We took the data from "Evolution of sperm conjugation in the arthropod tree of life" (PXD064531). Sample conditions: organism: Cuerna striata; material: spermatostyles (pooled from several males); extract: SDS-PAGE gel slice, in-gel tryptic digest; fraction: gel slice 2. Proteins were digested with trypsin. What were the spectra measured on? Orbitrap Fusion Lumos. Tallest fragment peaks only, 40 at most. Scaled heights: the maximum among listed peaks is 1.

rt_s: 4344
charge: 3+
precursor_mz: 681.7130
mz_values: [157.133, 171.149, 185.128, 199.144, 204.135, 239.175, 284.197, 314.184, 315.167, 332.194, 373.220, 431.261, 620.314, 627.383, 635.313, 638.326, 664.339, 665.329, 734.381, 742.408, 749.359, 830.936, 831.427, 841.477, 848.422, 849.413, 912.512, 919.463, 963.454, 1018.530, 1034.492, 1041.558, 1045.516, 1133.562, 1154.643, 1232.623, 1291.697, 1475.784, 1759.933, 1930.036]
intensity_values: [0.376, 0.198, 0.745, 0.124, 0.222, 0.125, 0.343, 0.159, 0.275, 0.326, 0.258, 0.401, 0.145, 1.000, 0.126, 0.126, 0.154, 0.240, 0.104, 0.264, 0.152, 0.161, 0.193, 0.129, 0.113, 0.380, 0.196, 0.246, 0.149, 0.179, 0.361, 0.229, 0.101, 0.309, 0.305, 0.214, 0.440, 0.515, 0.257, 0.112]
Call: LAVVANPSHLEAVDPVVQGK
Probability correct: 99%
Molecular formula: C91H151N25O28 | Mass error: +0.6 ppm | Explained intensity: 66% | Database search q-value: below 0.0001 | Measured neutral mass: 2042.117 Da
Assignments:
| m/z | ion |
|---|---|
| 157.133 | a2 |
| 171.149 | VV-CO internal |
| 185.128 | b2 |
| 199.144 | VV internal |
| 204.135 | y2 |
| 284.197 | b3 |
| 314.184 | y3-H2O |
| 315.167 | y3-NH3 |
| 332.194 | y3 |
| 431.261 | y4 |
| 627.383 | y6 |
| 635.313 | PSHLEA internal |
| 742.408 | y7 |
| 830.936 | y16^2+ |
| 841.477 | y8 |
| 912.512 | y9 |
| 1041.558 | y10 |
| 1154.643 | y11 |
| 1291.697 | y12 |
| 1475.784 | y14 |
| 1759.933 | y17 |
| 1930.036 | y19 |